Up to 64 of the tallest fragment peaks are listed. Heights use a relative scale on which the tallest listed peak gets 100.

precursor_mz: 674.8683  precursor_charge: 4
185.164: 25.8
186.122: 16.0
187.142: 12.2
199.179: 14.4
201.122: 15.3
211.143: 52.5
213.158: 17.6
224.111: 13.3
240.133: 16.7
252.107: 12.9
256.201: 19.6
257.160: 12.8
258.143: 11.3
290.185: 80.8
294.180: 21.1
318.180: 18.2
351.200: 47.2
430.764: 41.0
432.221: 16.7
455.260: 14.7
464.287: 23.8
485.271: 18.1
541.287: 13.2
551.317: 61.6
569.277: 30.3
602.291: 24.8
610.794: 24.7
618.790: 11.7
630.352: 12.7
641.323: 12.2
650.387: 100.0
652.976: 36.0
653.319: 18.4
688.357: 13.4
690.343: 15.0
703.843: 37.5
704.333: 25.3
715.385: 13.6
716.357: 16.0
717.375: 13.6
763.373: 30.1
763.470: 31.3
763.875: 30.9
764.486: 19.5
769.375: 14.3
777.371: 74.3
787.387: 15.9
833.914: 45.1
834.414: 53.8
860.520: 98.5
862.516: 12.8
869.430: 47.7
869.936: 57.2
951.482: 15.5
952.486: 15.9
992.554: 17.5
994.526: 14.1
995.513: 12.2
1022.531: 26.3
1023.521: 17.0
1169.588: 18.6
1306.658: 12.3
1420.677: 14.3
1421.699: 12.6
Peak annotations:
int(LV-CO) 185.164
int(SL) 201.122
int(PL) 211.143
int(LV) 213.158
int(NH-CO) 224.111
int(SLG-H2O) 240.133
int(NH) 252.107
int(SLG) 258.143
a2 290.185
y2 294.180
b2 318.180
y3 351.200
y8 2+ 430.764
b3 432.221
y4 464.287
a4 541.287
y5 551.317
b4 569.277
b9-NH3 2+ 602.291
b9 2+ 610.794
y6 650.387
int(YRWF) 653.319
a5 688.357
b10 2+ 703.843
b5 716.357
y7 763.470
b6-H2O 769.375
b11 2+ 777.371
b6 787.387
b12 2+ 833.914
b12 2+ isotope 834.414
y8 860.520
b13 2+ 869.430
b13 2+ isotope 869.936
Likeliest peptide: (cam)-FLNHFANYRWFLAVPLVSLGFK
How sure: 0.75
Measured neutral mass: 2695.444 Da

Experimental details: Recorded for this sample: genotype: wild type. For digestion, trypsin was used. Which fragmentation method? HCD.